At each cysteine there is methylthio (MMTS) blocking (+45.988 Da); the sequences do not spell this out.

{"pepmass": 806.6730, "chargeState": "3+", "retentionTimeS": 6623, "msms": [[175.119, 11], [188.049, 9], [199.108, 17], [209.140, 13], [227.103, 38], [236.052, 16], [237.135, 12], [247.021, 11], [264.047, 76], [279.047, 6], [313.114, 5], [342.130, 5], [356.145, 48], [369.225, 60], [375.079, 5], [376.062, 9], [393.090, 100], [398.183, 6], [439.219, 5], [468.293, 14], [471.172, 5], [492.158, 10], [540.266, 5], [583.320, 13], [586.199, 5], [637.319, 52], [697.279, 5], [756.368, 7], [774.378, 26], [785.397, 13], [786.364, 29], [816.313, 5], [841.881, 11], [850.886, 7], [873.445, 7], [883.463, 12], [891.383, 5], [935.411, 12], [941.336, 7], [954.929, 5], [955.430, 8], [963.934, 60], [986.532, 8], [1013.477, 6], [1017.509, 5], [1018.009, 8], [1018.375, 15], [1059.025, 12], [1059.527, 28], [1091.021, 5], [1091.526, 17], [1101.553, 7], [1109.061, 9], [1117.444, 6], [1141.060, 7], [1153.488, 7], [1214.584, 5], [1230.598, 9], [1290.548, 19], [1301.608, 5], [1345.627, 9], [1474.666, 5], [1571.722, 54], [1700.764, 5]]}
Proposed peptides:
1. NCEVPEEPEDEDLVHPTYEK [99%]
PTMs: only the fixed ones | Monoisotopic mass: 2417.0039 Da | Mass error: -2.8 ppm | Cleavages seen: 15 of 19 | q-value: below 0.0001 | Protein match: MORC family CW-type zinc finger protein 3 (Morc3, F7BJB9) | Position in protein: 445-464 | Protein's organism: Mus musculus
Identified fragments: 393.090 (b3); 264.047 (b2); 963.934 (y16++); 1571.722 (y13); 637.319 (y5); 356.145 (int. PEE); 227.103 (int. PE); 786.364 (y13++); 774.378 (y6); 199.108 (int. PT); 236.052 (a2); 209.140 (int. VH-CO); 237.135 (int. VH); 247.021 (b2-NH3); 841.881 (y14-H2O++); 492.158 (b4); 376.062 (b3-NH3); 1230.598 (y10); 1345.627 (y11); 986.532 (y8); 955.430 (y16-H2O++ isotope); 1101.553 (y9); 756.368 (y6-H2O); 850.886 (y14++); 873.445 (y7); 1013.477 (y17++); 279.047 (int. CE); 439.219 (y3); 1700.764 (y14); 954.929 (y16-H2O++); 1474.666 (y12); 375.079 (b3-H2O); 540.266 (y4); 471.172 (int. EPED); 586.199 (int. PEDED); 342.130 (int. PED)
Probably co-isolated: NPWSDSESDVSSNESNVDVPPR [z=3] - 175.119 (y1); 369.225 (y3); 398.183 (b3); 468.293 (y4); 583.320 (y5); 816.313 (b7); 883.463 (y8); 1018.375 (b9); 1117.444 (b10)

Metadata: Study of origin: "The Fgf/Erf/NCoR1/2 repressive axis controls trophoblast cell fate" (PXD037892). Sample origin: Mus musculus. Experimental condition: strain: TSGFP trophoblast stem cell line; material: trophoblast stem cells; genotype: Tbl1x-3xFlag overexpression; treatment: PD0325901; dose: 3 µM; extract: anti-FLAG co-immunoprecipitation of nuclear extract, on-bead digest; method: Orbitrap Fusion Lumos. The digestion used trypsin. MS2 fragmentation method: HCD.